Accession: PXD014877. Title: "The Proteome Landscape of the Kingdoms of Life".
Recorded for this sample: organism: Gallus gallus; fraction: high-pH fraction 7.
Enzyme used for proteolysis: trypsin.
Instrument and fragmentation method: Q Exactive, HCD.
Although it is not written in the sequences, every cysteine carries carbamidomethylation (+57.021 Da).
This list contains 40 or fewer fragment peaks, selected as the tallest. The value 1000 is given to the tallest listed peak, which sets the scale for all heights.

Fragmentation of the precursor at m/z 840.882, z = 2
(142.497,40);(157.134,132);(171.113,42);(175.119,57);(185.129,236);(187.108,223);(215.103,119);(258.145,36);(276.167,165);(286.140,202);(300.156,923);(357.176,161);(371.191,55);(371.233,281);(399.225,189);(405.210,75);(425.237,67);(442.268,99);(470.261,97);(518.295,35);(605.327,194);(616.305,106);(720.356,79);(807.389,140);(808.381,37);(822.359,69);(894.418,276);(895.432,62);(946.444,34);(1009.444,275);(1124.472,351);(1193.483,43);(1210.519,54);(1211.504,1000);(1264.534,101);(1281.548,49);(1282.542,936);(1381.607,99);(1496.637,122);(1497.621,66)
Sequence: LADVASN[Deamidated]DSSDSLETR [0.99]
Formula: C66H109N19O32 | Monoisotopic mass: 1679.7486 Da | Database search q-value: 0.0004 | Neutral mass: 1679.749 Da | Residues whose order the peaks leave open: L1-A2
Ion assignments:
175.119 y1
276.167 y2
405.210 y3
518.295 y4
605.327 y5
720.356 y6
807.389 y7
894.418 y8
1009.444 y9
1124.472 y10
1211.504 y11
1282.542 y12
1381.607 y13
1496.637 y14
185.129 b2
300.156 b3
399.225 b4
470.261 b5
1193.483 y11-H2O
1264.534 y12-H2O
157.134 a2
442.268 a5
171.113 internal-VA
187.108 internal-DV-CO
215.103 internal-DV
258.145 internal-VAS
286.140 internal-ADV
357.176 internal-ADVA